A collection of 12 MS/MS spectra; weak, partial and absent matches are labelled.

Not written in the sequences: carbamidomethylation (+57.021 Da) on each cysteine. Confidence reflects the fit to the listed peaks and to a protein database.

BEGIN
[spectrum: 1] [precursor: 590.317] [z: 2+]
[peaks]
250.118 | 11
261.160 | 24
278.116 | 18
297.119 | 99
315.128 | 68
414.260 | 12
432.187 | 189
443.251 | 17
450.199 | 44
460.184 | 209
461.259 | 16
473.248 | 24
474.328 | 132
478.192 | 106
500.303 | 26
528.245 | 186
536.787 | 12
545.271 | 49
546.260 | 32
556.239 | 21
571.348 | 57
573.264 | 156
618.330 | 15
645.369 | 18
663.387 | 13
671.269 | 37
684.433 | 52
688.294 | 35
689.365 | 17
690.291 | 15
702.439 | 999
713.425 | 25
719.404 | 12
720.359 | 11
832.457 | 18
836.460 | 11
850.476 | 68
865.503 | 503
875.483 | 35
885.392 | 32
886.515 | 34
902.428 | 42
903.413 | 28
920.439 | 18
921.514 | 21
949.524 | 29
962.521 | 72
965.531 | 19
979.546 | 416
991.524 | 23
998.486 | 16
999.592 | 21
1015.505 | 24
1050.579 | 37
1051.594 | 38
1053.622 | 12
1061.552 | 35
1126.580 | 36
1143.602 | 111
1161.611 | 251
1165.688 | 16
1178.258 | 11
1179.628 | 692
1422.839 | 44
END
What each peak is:
  474.328 y_3
  702.439 y_5
  865.503 y_6
  979.546 y_7
  1050.579 y_8
  315.128 b_3
  478.192 b_4
  920.439 b_7
  571.348 y_4-18
  684.433 y_5-18
  962.521 y_7-17
  297.119 b_3-18
  460.184 b_4-18
  573.264 b_5-18
  688.294 b_6-18
  902.428 b_7-18
  903.413 b_7-17
  1015.505 b_8-18
  450.199 a_4
  1179.628 prec
  250.118 int NY-28
  278.116 int NY
  443.251 int IDK[hydroxyisobutyryl]
Possible identities:
1. EANYIDK[hydroxyisobutyryl]IK	probable
Taxon: Mus musculus

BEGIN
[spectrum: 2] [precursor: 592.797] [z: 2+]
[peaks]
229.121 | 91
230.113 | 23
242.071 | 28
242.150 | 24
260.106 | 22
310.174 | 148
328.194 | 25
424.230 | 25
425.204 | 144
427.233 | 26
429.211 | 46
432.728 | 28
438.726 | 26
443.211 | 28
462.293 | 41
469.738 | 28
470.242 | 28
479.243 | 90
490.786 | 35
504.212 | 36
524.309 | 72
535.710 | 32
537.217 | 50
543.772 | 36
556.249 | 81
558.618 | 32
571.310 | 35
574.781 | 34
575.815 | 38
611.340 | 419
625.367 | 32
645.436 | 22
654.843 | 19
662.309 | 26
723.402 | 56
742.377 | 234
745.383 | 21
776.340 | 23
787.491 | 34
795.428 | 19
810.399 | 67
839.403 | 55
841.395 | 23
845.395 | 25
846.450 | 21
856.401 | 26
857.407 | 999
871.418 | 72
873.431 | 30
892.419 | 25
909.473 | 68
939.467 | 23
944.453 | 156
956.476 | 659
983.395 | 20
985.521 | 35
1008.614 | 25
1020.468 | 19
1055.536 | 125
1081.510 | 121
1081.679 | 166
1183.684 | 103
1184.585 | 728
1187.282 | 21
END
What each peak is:
  310.174 y_2
  524.309 y_3
  611.340 y_4
  742.377 y_5
  857.407 y_6
  429.211 y_6(2+)
  956.476 y_7
  1055.536 y_8
  229.121 b_2
  443.211 b_4
  839.403 y_6-18
  939.467 y_7-17
  469.738 y_7-18(2+)
  425.204 b_4-18
  556.249 b_5-18
  1020.468 b_8-18
  1184.585 prec
  470.242 y_7-18(2+)+i
Possible identities:
1. EVVDMSK[hydroxyisobutyryl]YK	probable
Taxon: Mus musculus

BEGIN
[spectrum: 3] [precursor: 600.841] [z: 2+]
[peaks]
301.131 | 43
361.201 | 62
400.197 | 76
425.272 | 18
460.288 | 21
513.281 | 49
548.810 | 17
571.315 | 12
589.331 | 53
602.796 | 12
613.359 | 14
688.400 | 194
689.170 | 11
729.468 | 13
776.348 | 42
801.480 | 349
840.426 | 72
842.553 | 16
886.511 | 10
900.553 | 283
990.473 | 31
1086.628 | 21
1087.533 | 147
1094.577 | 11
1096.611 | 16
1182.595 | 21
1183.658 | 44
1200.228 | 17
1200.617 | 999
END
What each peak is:
  460.288 y_3
  589.331 y_4
  688.400 y_5
  801.480 y_6
  900.553 y_7
  1086.628 y_8
  301.131 b_2
  400.197 b_3
  513.281 b_4
  571.315 y_4-18
Possible identities:
1. NWVLVEK[hydroxyisobutyryl]AR	probable
Taxon: Mus musculus

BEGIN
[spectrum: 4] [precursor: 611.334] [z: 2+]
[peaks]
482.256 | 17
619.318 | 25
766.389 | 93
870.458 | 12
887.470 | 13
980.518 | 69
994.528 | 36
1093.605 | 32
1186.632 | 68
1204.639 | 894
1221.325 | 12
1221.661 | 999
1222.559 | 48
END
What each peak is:
  482.256 y_4
  619.318 y_5
  766.389 y_6
  980.518 y_7
  1093.605 y_8
  887.470 b_6
  870.458 b_6-17
  1221.661 prec
Possible identities:
1. QLK[hydroxyisobutyryl]FHFTSK	uncertain

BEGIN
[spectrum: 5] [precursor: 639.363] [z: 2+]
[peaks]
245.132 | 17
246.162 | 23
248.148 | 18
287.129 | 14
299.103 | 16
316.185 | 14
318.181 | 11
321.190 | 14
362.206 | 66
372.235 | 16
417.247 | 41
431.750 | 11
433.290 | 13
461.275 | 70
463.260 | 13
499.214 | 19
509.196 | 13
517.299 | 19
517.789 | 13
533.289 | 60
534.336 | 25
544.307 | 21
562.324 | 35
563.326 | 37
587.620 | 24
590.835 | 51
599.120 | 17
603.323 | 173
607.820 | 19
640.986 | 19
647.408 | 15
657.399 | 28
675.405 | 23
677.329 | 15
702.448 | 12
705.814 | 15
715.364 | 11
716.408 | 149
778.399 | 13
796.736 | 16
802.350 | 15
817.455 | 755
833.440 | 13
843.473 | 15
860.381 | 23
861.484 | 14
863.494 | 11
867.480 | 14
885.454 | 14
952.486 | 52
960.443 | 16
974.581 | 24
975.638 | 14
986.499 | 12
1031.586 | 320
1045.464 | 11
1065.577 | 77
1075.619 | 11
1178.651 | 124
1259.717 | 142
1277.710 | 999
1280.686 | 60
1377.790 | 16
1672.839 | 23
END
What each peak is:
  417.247 y_3
  603.323 y_4
  716.408 y_5
  817.455 y_6
  1031.586 y_7
  1178.651 y_8
  461.275 b_3
  562.324 b_4
  675.405 b_5
  861.484 b_6
  544.307 b_4-18
  657.399 b_5-18
  843.473 b_6-18
  647.408 a_5
  316.185 int K[hydroxyisobutyryl]T
  362.206 int FK[hydroxyisobutyryl]
Possible identities:
1. VFK[hydroxyisobutyryl]TIWIER	probable

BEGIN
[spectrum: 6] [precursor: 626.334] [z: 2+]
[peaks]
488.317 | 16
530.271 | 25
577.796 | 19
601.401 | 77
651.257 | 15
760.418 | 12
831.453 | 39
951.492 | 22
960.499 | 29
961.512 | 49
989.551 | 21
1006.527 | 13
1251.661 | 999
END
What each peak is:
  488.317 y_3
  601.401 y_4
  831.453 y_6
  960.499 y_7
  651.257 b_5
  530.271 b_8-18(2+)
  1251.661 prec
Possible identities:
1. YKEDDLVK[hydroxyisobutyryl]R	probable
Taxon: Mus musculus

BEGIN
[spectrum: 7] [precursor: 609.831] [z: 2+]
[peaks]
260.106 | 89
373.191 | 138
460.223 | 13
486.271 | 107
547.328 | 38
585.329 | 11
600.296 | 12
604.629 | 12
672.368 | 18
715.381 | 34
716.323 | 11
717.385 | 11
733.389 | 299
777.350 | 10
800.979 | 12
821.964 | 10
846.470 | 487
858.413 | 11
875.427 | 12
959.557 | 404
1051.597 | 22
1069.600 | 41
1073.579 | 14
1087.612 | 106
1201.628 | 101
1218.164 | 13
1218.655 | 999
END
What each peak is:
  547.328 y_3
  733.389 y_5
  846.470 y_6
  959.557 y_7
  1087.612 y_8
  260.106 b_2
  373.191 b_3
  486.271 b_4
  858.413 b_7
  715.381 y_5-18
  1069.600 y_8-18
  1218.655 prec
Possible identities:
1. MQILEGWK[hydroxyisobutyryl]K	probable
Taxon: Mus musculus

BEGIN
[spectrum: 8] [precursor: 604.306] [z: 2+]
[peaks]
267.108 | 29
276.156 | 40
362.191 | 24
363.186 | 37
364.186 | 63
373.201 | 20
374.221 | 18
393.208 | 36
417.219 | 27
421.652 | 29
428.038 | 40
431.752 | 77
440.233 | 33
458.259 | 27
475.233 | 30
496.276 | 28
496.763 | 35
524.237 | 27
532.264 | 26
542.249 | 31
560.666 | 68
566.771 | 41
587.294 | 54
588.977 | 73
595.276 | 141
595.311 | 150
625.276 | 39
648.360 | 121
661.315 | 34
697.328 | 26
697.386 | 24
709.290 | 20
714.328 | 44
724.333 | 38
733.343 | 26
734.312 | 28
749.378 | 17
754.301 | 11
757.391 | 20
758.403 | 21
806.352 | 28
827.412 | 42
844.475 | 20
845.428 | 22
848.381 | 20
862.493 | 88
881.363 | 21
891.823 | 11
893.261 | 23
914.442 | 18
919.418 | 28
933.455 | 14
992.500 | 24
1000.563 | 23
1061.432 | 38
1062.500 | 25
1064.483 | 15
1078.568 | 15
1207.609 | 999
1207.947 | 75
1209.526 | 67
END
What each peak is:
  276.156 y_2
  363.186 y_3
  648.360 y_6
  862.493 y_7
  431.752 y_7(2+)
  496.276 y_8(2+)
  1078.568 y_9
  661.315 b_5
  845.428 b_7
  458.259 y_4-18
  844.475 y_7-18
  542.249 b_4-18
  714.328 b_6-18
  827.412 b_7-18
  914.442 b_8-18
  595.311 prec-18(2+)
  1207.609 prec
  532.264 int SEK[hydroxyisobutyryl]T
Possible identities:
1. ESEK[hydroxyisobutyryl]TALSEK	probable
Taxon: Mus musculus

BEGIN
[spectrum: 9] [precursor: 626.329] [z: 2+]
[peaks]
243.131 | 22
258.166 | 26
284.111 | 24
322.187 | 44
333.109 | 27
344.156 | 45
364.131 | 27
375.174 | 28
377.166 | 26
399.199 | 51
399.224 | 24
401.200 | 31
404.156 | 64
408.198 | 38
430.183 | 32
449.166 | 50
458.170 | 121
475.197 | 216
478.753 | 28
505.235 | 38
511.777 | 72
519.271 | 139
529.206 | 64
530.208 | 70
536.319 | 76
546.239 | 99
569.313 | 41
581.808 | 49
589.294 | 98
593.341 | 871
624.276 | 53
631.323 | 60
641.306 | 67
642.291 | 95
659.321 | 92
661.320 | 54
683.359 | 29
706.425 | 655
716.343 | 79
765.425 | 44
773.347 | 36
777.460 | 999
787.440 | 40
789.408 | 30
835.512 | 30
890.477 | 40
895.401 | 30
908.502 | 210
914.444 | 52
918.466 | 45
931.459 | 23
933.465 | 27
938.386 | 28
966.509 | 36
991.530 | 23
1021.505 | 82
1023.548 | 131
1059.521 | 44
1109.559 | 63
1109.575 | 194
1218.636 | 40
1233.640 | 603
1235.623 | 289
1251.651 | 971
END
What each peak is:
  322.187 y_2
  536.319 y_3
  593.341 y_4
  706.425 y_5
  777.460 y_6
  908.502 y_7
  511.777 y_8(2+)
  1109.575 y_9
  344.156 b_4
  475.197 b_5
  546.239 b_6
  659.321 b_7
  716.343 b_8
  581.808 y_10-18(2+)
  458.170 b_5-17
  529.206 b_6-17
  641.306 b_7-18
  642.291 b_7-17
  1059.521 b_10-18
  631.323 a_7
  1251.651 prec
Possible identities:
1. AASNMALGK[hydroxyisobutyryl]FR	probable
Taxon: Mus musculus

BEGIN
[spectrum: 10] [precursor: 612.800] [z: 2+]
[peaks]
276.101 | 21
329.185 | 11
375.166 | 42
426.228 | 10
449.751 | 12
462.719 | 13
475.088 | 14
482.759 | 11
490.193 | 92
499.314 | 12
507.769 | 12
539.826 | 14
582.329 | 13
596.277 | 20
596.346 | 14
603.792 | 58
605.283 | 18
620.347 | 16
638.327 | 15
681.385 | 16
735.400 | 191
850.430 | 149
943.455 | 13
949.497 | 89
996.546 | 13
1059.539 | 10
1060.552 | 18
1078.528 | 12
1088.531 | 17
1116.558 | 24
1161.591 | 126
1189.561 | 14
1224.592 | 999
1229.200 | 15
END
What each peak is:
  735.400 y_5
  850.430 y_6
  949.497 y_7
  276.101 b_2
  375.166 b_3
  490.193 b_4
  1059.539 y_8-18
  603.792 prec-18(2+)
  1224.592 prec
Possible identities:
1. M[Oxidation]QVDPQK[Lactyl]YK	outside chance
2. M[Oxidation]QVDPQKYK[Lactyl]	outside chance

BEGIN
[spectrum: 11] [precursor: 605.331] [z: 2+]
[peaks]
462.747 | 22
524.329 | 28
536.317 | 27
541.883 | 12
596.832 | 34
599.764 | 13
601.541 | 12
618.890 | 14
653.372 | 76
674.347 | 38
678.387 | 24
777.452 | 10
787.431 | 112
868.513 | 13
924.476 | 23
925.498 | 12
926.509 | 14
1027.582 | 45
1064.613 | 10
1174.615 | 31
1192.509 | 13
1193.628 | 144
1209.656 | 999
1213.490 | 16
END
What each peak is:
  674.347 y_6
  787.431 y_7
  924.476 y_8
  462.747 y_8(2+)
  536.317 b_4
  678.387 b_6
  777.452 b_7
  1209.656 prec
Possible identities:
1. AK[hydroxyisobutyryl]HLAAVEER	uncertain

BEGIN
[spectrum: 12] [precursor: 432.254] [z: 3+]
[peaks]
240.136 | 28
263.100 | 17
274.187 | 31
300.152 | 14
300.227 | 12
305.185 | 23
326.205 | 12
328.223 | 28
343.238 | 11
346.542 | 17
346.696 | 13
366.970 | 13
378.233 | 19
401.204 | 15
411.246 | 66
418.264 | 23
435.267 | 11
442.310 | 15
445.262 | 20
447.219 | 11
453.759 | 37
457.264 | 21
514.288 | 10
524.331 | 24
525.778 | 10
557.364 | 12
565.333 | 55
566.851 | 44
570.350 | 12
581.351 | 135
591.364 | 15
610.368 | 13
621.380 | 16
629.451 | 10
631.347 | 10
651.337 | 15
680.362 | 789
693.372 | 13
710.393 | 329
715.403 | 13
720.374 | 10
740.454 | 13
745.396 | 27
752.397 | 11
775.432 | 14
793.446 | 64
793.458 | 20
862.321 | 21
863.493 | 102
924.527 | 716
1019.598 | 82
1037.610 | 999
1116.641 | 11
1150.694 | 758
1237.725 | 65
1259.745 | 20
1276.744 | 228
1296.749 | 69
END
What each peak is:
  274.187 y_2
  411.246 y_3
  524.331 y_4
  581.351 y_5
  710.393 y_6
  924.527 y_7
  1037.610 y_8
  346.542 y_8(3+)
  1150.694 y_9
  1237.725 y_10
  693.372 y_6-17
  346.696 y_6-18(2+)
  453.759 y_7-18(2+)
  1019.598 y_8-18
  566.851 y_9-18(2+)
  240.136 b_3-18
  300.227 int LK[hydroxyisobutyryl]-28
  328.223 int LK[hydroxyisobutyryl]
  401.204 int K[hydroxyisobutyryl]EG
  457.264 int LK[hydroxyisobutyryl]E
  514.288 int LK[hydroxyisobutyryl]EG
  570.350 int LLK[hydroxyisobutyryl]E
Possible identities:
1. GSLLK[hydroxyisobutyryl]EGIHVR	probable

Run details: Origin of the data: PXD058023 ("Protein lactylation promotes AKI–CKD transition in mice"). The sample comes from Mus musculus. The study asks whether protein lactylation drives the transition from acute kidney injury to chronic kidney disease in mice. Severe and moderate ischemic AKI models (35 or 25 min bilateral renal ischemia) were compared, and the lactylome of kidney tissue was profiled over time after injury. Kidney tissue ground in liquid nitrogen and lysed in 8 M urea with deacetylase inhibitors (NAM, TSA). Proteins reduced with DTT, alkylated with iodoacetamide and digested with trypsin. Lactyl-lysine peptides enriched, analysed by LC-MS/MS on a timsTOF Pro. For digestion, trypsin was used. Instrument for these spectra: timsTOF Pro. These are deconvoluted peaks, so an ion of higher charge, the precursor included, can appear at its 1+ m/z.